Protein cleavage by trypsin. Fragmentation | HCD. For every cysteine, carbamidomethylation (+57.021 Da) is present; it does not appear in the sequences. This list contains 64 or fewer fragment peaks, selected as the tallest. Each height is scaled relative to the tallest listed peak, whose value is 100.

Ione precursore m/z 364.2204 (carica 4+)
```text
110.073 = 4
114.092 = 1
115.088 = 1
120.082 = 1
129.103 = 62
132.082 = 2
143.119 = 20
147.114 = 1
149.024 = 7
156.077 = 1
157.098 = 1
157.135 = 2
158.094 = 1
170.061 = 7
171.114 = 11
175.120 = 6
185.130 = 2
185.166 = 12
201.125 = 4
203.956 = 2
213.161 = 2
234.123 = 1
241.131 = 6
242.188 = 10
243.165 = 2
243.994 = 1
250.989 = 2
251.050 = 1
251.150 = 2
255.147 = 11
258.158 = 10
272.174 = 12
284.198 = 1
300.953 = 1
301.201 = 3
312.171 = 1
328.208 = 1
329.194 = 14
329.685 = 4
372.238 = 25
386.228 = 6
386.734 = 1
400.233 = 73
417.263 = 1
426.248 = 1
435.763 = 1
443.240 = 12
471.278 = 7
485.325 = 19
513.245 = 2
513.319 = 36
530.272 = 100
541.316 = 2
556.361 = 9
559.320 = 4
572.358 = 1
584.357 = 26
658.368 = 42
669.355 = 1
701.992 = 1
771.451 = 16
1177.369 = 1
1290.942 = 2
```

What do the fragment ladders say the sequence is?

The precursor has m/z 364.2204 and charge 4+, which gives a neutral mass of 1452.852 Da.

Reading the y ions from the C-terminus, with water plus a proton (19.018) as the start:
y1 175.120: +156.102 = R
y2 272.174: +97.054 = P
y4 443.240: +171.066 = a gap consistent with G + N
y5 530.272: +87.032 = S
y6 658.368: +128.096 = K
y7 771.451: +113.083 = L/I
Remainder from the last y ion to MH+: 682.41 = a gap (residues unknown)

b ladder as read from the N-terminus, with a proton (1.007) as the base:
b2 258.158: +257.151 = a gap consistent with E + K, or R + T
b3 329.194: +71.036 = A
b4 400.233: +71.039 = A
b5 513.319: +113.086 = L/I
b6 584.357: +71.038 = A

Between the cleavages of b 584.357 and y 771.451, by the precursor mass: 99.06 = V

The steps fix (257.151 Da)AALAVLKS(171.066 Da)PR, where a mass stands for residues that they leave open. Mass does not tell L from I, so L stands for either.

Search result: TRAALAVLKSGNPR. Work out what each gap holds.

257.151: TR, 257.149 by calculation
171.066: GN, 171.064 by calculation
Peptide mass: 1452.852 Da (calculated).

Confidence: near certain, 99%
Interpreted peaks: 530.272 y5; 400.233 b4; 658.368 y6; 513.319 b5; 584.357 b6; 372.238 a4; 143.119 int(AV-28); 485.325 a5; 771.451 y7; 329.194 b3; 185.166 int(VL-28); 272.174 y2; 443.240 y4; 171.114 int(AV); 255.147 y2-17; 242.188 int(LK); 258.158 b2; 556.361 a6; 471.278 y9^2; 386.228 y7^2; 241.131 b2-17; 175.120 y1; 329.685 y6^2; 301.201 a3; 185.130 int(AL); 213.161 int(VL); 513.245 y5-17; 157.135 int(AL-28); 435.763 y8^2; 284.198 int(LAV); 158.094 y1-17; 312.171 b3-17